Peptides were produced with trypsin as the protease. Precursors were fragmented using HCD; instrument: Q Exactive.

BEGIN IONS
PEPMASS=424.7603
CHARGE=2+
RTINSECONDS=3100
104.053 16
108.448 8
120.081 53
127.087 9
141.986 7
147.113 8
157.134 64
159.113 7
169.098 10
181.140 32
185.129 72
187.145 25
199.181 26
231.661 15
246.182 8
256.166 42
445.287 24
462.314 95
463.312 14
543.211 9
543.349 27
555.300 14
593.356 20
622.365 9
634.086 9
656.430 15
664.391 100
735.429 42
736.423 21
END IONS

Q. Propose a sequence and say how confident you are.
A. LAAMPALR(+6)
Posterior probability: 99%

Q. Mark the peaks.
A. M immonium at 104.053; a2+ at 157.134; int. PA at 169.098; y1+ at 181.140; b2+ at 185.129; y4++ at 231.661; b3+ at 256.166; y4-NH3+ at 445.287; y4+ at 462.314; b6+ at 555.300; y5+ at 593.356; y6+ at 664.391; y7+ at 735.429

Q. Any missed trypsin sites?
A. No missed sites.